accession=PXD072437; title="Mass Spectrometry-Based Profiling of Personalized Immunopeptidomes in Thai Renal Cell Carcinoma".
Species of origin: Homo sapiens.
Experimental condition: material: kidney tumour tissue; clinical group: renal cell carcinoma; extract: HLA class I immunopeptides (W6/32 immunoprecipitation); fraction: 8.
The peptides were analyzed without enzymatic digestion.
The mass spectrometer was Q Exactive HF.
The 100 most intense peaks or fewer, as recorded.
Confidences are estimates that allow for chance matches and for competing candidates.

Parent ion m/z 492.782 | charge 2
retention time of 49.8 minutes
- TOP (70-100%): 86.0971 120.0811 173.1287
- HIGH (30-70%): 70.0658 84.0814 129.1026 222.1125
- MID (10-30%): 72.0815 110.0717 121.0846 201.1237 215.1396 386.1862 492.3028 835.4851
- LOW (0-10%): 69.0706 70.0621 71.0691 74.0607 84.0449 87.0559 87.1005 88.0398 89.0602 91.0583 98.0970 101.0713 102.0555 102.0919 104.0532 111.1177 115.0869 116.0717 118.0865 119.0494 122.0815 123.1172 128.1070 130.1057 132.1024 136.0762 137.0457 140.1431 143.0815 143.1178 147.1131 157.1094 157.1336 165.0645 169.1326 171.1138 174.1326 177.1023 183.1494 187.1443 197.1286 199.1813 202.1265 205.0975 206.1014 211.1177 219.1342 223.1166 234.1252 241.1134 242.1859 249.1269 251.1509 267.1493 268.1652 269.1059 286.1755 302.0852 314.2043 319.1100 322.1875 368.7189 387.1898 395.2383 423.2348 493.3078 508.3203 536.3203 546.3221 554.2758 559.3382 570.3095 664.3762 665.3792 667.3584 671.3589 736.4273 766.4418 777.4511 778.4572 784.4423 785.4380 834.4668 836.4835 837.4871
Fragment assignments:
y1 118.0865
y2 249.1269
y3 386.1862
y5 570.3095
y6 671.3589
y7 784.4423
b2 201.1237
b3 314.2043
b7 736.4273
b7^2 368.7189
y7-18 766.4418
a2 173.1287
internal LTA-18 268.1652
internal LTA 286.1755
internal AIH 322.1875
internal TAIH 423.2348
imm(V) 72.0815
imm(T) 74.0607
imm(L/I) 86.0971
imm(M) 104.0532
imm(H) 110.0717
imm(L/I) iso1 87.1005
a2 iso1 174.1326
b2 iso1 202.1265
y3 iso1 387.1898
Sequences that fit:
* SLLTAIHMV (98%)
Matched intensity: 39% | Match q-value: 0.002 | Taxon: Homo sapiens | Residues whose order the peaks leave open: S1-L2, A5-I6